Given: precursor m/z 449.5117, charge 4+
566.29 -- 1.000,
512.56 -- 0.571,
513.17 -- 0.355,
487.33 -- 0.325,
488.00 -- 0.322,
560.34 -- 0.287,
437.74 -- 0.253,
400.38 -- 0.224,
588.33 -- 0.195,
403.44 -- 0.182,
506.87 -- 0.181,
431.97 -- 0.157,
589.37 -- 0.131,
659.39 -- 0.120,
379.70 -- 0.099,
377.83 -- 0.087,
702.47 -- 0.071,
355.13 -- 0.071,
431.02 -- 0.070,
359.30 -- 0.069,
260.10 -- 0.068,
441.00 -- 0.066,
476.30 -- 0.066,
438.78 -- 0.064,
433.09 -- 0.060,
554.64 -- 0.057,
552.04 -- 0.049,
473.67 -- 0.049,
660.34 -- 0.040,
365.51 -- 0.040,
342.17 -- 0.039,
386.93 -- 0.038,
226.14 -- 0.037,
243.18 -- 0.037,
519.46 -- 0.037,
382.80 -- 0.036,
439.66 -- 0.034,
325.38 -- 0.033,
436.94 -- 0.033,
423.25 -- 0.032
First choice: VC[Carbamidomethyl]GSGLKALHLATQAIR (confidence 0.99)
Formula: C77H135N25O22S
Monoisotopic mass: 1793.9934 Da
Error: +13.5 ppm
Explained intensity: 48%
Bonds covered: 8 of 16
Precursor neutral mass: 1794.018 Da
Order taken from the database: G3-K7, A8-H10, A15-R17
Annotated peaks: 260.10 (b2) | 359.30 (y3) | 379.70 (b11+++) | 403.44 (b12+++) | 487.33 (y4) | 512.56 (b10++) | 566.29 (y16+++) | 588.33 (y5) | 659.39 (y6) | 660.34 (y6 13C) | 702.47 (b7)

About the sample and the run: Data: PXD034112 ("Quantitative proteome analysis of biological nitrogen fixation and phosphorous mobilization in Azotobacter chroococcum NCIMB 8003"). Label-free quantitative proteomics of the free-living diazotroph Azotobacter chroococcum grown under nitrogen-fixing (diazotrophic) and/or phosphorus-mobilizing conditions. Cells were sampled at matched growth and consumption rates to compare proteome changes between conditions. The dataset was later reanalysed to test how statistical methods affect functional enrichment. Sample details: organism: Azotobacter chroococcum; strain: NCIMB 8003; material: cells. The peptides come from proteins digested with trypsin. Data were collected with CID fragmentation on Orbitrap Fusion. Fragments were measured at unit resolution, so match them within 0.5 m/z.